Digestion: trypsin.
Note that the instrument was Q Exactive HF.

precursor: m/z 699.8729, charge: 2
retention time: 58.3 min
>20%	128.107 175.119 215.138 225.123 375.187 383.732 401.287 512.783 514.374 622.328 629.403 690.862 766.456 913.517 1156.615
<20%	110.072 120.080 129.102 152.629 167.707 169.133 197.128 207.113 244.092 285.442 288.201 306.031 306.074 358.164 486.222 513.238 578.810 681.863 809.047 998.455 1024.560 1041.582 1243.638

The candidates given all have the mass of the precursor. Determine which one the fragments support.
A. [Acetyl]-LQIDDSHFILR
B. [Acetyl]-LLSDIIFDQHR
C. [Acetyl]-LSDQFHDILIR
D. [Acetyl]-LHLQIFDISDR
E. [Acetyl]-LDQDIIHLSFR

C fits best. For the b and y ions, the match counts are 6 for A, 3 for B, 16 for C, 3 for D and 3 for E.

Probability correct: 0.90
Assignments:
766.456  y6
128.107  a1
225.123  b2-H2O
629.403  y5
1156.615  y9
514.374  y4
913.517  y7
175.119  y1
690.862  parent-H2O^2+
512.783  y8-NH3^2+
383.732  y6^2+
401.287  y3
215.138  a2
622.328  y10^2+
1041.582  y8
486.222  b4
578.810  y9^2+
1024.560  y8-NH3
110.072  H immonium
1243.638  y10
244.092  internal DQ
288.201  y2
998.455  b8
120.080  F immonium
358.164  b3